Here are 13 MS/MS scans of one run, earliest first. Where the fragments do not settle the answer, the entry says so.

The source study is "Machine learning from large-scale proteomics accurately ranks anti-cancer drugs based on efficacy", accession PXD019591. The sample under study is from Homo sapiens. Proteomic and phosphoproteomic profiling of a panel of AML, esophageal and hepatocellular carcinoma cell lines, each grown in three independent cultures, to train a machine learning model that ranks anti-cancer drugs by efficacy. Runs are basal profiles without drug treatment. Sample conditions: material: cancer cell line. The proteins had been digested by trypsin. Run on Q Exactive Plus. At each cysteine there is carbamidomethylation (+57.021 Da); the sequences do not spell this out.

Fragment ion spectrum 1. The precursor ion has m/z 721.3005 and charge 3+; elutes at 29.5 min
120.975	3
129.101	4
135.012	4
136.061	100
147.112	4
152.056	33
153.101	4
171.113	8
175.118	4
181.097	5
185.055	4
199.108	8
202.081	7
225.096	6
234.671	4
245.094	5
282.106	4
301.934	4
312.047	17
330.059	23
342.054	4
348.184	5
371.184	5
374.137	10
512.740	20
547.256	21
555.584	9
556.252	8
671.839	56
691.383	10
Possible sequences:
1. SNPTPM(ox)EPTS(ph)PGEHQQNSK (prob. 0.65)
2. SNPT(ph)PM(ox)EPTSPGEHQQNSK (prob. 0.20)
3. SNPTPM(ox)EPT(ph)SPGEHQQNSK (prob. 0.05)
Assignments, taking the likeliest candidate:
  129.10 y1-H2O
  147.11 y1
  185.06 b2-NH3
  202.08 b2
  282.11 b3-NH3
  348.18 y3
  371.18 y6++
  512.74 y9++
  547.26 y10-H3PO4++

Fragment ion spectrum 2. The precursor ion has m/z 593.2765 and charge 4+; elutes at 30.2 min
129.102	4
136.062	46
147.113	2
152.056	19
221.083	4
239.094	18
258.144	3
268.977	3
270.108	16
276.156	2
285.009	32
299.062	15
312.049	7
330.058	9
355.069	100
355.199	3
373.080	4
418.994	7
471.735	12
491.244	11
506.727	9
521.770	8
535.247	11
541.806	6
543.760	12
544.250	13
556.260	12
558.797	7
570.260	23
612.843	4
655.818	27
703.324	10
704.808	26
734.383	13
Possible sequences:
1. SNRHS(ph)IQHVPGDIEQTSQEK (prob. 0.50)
2. S(ph)NRHSIQHVPGDIEQTSQEK (prob. 0.40)
Assignments, taking the likeliest candidate:
  129.10 y1-H2O
  147.11 y1
  258.14 y2-H2O
  270.11 int. PGD
  276.16 y2
  471.74 b8-H3PO4++
  491.24 y4
  570.26 b9++
  655.82 b12-H3PO4++
  703.32 y6-NH3
  704.81 b12++

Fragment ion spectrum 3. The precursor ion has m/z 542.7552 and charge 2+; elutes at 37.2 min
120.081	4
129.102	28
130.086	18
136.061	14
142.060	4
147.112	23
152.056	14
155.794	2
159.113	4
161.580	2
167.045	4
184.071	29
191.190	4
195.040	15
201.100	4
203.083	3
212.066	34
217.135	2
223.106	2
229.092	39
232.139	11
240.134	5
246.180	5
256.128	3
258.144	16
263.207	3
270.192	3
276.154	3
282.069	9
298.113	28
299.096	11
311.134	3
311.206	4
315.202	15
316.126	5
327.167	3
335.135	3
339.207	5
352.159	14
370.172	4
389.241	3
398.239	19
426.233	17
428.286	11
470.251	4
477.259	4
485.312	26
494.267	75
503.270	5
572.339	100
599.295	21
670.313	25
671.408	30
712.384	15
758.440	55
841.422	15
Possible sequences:
1. NNSVSGLS(ph)VK (prob. 0.98)
Assignments:
  129.10 y1-H2O
  130.09 y1-NH3
  147.11 y1
  201.10 a2
  212.07 b2-NH3
  229.09 b2
  240.13 int. SGL-H2O
  246.18 y2
  258.14 int. SGL
  298.11 b3-H2O
  299.10 b3-NH3
  315.20 y3-H3PO4
  316.13 b3
  428.29 y4-H3PO4
  572.34 y6-H3PO4
  670.31 y6
  671.41 y7-H3PO4
  758.44 y8-H3PO4

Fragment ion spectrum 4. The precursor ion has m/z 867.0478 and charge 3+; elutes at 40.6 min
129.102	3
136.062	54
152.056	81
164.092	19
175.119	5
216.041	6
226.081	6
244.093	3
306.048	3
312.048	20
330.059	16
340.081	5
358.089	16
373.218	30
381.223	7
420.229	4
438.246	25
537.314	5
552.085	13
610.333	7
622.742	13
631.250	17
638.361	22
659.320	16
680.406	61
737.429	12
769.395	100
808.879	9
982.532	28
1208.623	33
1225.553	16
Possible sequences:
1. QSRPCMEENELY(ph)SSAVTVGPHK (prob. 0.75)
2. another sequence or form (prob. 0.25)
Assignments:
  129.10 y1-H2O
  216.04 immonium Y(ph)
  381.22 y3
  438.25 y4
  537.31 y5
  622.74 b10-NH3++
  631.25 b10++
  638.36 y6
  737.43 y7
  982.53 y10
  1225.55 y11

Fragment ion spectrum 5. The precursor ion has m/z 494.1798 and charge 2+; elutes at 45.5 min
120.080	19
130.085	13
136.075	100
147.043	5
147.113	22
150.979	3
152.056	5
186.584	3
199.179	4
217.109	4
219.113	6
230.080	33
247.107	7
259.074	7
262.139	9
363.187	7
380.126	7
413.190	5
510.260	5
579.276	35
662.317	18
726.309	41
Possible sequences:
1. YM(ox)S(ph)FTDK (prob. 0.98)
Assignments:
  120.08 immonium F
  130.09 y1-NH3
  136.08 immonium Y
  147.11 y1
  247.11 b2-CH4SO
  262.14 y2
  363.19 y3
  380.13 b3-H3PO4
  510.26 y4
  579.28 y5-H3PO4
  726.31 y6-H3PO4

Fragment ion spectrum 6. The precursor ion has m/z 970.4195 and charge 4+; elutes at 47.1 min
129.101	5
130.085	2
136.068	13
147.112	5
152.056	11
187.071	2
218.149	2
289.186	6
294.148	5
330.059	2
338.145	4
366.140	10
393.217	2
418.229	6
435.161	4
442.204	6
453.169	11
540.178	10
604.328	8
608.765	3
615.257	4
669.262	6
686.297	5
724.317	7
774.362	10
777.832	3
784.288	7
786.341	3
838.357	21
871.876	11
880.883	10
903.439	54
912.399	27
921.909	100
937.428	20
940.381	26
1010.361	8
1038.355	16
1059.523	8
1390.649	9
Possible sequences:
1. RTS(ph)DPSAAVNHVSSTTSLGENYEDDDLVNSDEVM(ox)K (prob. 0.30)
2. RT(ph)SDPSAAVNHVSSTTSLGENYEDDDLVNSDEVM(ox)K (prob. 0.20)
3. another sequence or form (prob. 0.50)
Assignments, taking the likeliest candidate:
  129.10 y1-H2O
  130.09 y1-NH3
  147.11 y1
  294.15 y2
  393.22 y3
  442.20 b4-H3PO4
  540.18 b4
  608.77 b11++
  724.32 y6
  774.36 y7-CH4SO
  838.36 y7
  880.88 b17-H2O++
  937.43 y8

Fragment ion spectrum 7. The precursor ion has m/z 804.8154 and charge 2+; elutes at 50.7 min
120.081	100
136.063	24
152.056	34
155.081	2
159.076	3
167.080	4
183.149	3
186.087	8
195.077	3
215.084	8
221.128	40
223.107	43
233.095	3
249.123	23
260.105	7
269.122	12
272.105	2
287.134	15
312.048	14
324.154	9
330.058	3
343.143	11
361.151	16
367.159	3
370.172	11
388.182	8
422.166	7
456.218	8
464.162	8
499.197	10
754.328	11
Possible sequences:
1. AGMTSS(ph)PDATTGQTFG (prob. 0.55)
2. AGMTSSPDAT(ph)TGQTFG (prob. 0.10)
3. AGMTSSPDATT(ph)GQTFG (prob. 0.10)
4. AGMTS(ph)SPDATTGQTFG (prob. 0.05)
Assignments, taking the likeliest candidate:
  120.08 immonium F
  159.08 int. TG
  186.09 int. GQ
  215.08 int. MT-H2O
  221.13 int. TF-CO
  223.11 y2
  233.10 int. MT
  249.12 int. TF
  260.11 b3
  269.12 int. TGQ-H2O
  287.13 int. TGQ
  324.15 y3
  343.14 b4-H2O
  361.15 b4
  388.18 int. TTGQ

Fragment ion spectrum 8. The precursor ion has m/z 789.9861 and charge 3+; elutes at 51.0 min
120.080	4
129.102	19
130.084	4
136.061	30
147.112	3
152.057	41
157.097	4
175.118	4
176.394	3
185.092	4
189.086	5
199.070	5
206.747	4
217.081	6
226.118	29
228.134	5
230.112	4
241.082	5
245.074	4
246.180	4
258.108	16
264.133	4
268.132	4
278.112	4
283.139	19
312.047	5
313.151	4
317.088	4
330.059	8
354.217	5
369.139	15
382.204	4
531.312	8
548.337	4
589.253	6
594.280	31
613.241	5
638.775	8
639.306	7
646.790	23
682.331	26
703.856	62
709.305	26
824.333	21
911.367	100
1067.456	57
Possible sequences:
1. DTTSFEDIS(ph)PQGVSDDSSTGSR (prob. 0.65)
2. DTTS(ph)FEDISPQGVSDDSSTGSR (prob. 0.15)
3. DTT(ph)SFEDISPQGVSDDSSTGSR (prob. 0.10)
Assignments, taking the likeliest candidate:
  120.08 immonium F
  129.10 int. GV-CO
  157.10 int. GV
  175.12 y1
  189.09 a2
  199.07 b2-H2O
  217.08 b2
  226.12 int. PQ
  245.07 int. ED
  283.14 int. PQG
  589.25 y12-H2O++
  594.28 y6
  646.79 y13++
  709.31 y7
  824.33 y8
  911.37 y9
  1067.46 y11

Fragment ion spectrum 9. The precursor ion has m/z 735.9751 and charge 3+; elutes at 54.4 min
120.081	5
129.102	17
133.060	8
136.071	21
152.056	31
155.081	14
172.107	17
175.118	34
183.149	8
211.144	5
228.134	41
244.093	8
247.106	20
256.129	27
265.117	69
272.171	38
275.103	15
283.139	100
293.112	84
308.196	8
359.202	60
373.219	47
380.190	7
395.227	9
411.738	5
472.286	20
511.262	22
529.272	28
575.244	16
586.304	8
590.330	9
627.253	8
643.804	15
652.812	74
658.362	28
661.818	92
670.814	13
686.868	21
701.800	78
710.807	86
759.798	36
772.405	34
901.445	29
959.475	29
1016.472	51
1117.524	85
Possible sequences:
1. EYIPGQPPLSQS(ph)SDSS(ph)PTR (prob. 0.45)
2. EYIPGQPPLSQS(ph)SDS(ph)SPTR (prob. 0.15)
3. EYIPGQPPLSQSS(ph)DSS(ph)PTR (prob. 0.15)
4. EYIPGQPPLS(ph)QSSDSS(ph)PTR (prob. 0.10)
5. another sequence or form (prob. 0.15)
Assignments, taking the likeliest candidate:
  175.12 y1
  265.12 a2
  275.10 b2-H2O
  283.14 int. PGQ
  293.11 b2
  308.20 int. PPL
  373.22 y3
  380.19 int. PGQP
  395.23 int. PPLS
  529.27 y5-H3PO4
  590.33 int. PGQPPL
  627.25 y5
  710.81 y13-H3PO4++
  759.80 y13++

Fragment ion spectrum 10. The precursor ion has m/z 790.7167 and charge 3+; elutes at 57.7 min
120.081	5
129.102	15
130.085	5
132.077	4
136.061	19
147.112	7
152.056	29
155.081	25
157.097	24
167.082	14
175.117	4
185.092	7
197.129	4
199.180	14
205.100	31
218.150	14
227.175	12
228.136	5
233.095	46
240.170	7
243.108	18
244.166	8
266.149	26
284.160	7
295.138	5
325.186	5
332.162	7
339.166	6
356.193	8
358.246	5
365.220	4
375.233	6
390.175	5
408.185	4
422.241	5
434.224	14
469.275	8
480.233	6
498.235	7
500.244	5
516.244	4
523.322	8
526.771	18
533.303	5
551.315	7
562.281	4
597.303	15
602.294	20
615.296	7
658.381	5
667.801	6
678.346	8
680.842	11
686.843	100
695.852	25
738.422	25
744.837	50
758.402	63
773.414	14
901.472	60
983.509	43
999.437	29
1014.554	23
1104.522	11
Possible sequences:
1. GGGALLGDRWILT(ph)AAHT(ph)IYPK (prob. 0.25)
2. GGGALLGDRWILT(ph)AAHT(ph)LYPK (prob. 0.25)
3. GGGALLGDRWILT(ph)AAHTIY(ph)PK (prob. 0.20)
4. GGGALLGDRWILTAAHT(ph)IY(ph)PK (prob. 0.15)
Assignments, taking the likeliest candidate:
  129.10 y1-H2O
  130.09 y1-NH3
  147.11 y1
  243.11 b4
  244.17 y2
  356.19 b5
  469.28 b6
  686.84 b13-H2O++
  695.85 b13++
  983.51 b10

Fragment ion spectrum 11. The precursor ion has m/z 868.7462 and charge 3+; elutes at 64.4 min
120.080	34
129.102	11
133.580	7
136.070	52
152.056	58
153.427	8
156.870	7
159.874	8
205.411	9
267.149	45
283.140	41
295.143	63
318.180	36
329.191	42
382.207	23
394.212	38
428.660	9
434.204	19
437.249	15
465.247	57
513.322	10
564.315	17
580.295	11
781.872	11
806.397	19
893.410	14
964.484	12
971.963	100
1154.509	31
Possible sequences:
1. FFVAVPGQVIS(ph)PQSSSSGTDLTGDK (prob. 0.80)
2. another sequence or form (prob. 0.20)
Assignments:
  120.08 immonium F
  129.10 y1-H2O
  267.15 y5++
  283.14 int. PGQ
  295.14 b2
  318.18 int. FVA
  382.21 int. VPGQ
  394.21 b3
  465.25 b4
  564.32 b5
  893.41 y9
  971.96 y20-H3PO4++
  1154.51 y12

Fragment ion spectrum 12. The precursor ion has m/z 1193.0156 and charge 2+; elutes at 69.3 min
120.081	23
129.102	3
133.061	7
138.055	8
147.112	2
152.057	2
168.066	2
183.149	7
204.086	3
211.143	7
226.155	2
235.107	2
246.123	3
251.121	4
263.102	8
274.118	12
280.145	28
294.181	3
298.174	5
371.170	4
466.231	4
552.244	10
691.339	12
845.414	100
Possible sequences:
1. SWPLSISDSDS(ph)GLDPGPGAGDFK (prob. 0.30)
2. SWPLSISDS(ph)DSGLDPGPGAGDFK (prob. 0.25)
3. SWPLSIS(ph)DSDSGLDPGPGAGDFK (prob. 0.15)
4. SWPLS(ph)ISDSDSGLDPGPGAGDFK (prob. 0.15)
Assignments, taking the likeliest candidate:
  120.08 immonium F
  129.10 y1-H2O
  147.11 y1
  183.15 int. PL-CO
  211.14 int. PL
  235.11 int. DF-CO
  246.12 a2
  263.10 int. DF
  274.12 b2
  294.18 y2
  298.17 int. PLS
  371.17 b3
  466.23 y4
  691.34 y7
  845.41 y9

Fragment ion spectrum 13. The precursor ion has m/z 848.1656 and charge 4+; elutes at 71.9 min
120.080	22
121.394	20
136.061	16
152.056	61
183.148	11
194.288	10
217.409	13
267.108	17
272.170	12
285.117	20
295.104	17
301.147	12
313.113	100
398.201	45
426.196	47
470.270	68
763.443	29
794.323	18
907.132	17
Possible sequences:
1. (pyro)-QGSGLFSNVLISGHGPGAHPQLPLT(ph)PLT(ph)PTPR (prob. 0.45)
2. (pyro)-QGSGLFSNVLIS(ph)GHGPGAHPQLPLTPLT(ph)PTPR (prob. 0.05)
3. (pyro)-QGSGLFS(ph)NVLISGHGPGAHPQLPLTPLT(ph)PTPR (prob. 0.05)
4. another sequence or form (prob. 0.45)
Assignments, taking the likeliest candidate:
  120.08 immonium F
  272.17 y2
  285.12 a4
  295.10 b4-H2O
  313.11 b4
  398.20 a5
  426.20 b5
  470.27 y4
  763.44 y7-H3PO4